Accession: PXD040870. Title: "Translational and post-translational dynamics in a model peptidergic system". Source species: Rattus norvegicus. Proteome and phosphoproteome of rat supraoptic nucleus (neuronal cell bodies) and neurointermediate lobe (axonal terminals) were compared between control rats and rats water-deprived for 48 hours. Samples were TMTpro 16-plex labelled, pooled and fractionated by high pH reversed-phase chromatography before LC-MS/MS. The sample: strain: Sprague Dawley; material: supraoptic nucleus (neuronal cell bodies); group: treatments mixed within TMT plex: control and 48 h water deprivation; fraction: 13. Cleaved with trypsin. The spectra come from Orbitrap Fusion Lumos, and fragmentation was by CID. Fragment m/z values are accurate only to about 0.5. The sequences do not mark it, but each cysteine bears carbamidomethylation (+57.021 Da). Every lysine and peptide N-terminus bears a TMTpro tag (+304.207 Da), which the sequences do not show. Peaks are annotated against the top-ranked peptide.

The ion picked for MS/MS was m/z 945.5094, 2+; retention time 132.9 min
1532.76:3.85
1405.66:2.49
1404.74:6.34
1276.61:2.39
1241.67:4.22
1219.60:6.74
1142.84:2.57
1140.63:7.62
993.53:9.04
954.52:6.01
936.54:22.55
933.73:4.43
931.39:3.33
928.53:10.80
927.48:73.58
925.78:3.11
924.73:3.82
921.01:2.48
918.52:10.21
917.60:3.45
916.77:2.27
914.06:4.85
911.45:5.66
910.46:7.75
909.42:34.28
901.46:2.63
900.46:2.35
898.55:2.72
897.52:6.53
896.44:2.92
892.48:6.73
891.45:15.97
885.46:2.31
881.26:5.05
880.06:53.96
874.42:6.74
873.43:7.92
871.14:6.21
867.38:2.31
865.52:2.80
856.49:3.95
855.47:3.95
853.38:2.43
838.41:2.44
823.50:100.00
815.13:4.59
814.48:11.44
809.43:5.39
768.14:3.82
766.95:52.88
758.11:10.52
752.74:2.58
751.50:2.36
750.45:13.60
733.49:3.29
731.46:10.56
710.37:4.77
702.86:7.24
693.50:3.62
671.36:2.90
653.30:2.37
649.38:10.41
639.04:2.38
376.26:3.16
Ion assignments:
671.36 y7+
897.52 y9+ +PE
954.52 y10+ +G
1140.63 y11+ +W
1241.67 y12+ +T
376.26 b1+ +A
649.38 b3+ +SW
750.45 b4+ +T
993.53 b6+ +WG
1219.60 b8+ +PE
1276.61 b9+ +G
1404.74 b10+ +Q
1532.76 b12+ +GA
918.52 b5-H2O+
751.50 b4+ 13C
898.55 y9+ 13C
1405.66 b10+ 13C
First choice: ASWTWGPEGQGAILL - 99%
Precursor error: +1.8 ppm | Backbone bonds with an ion: 9 of 14 | Protein: Protein-arginine deiminase type-2 (Padi2, P20717) | Residues: 138-152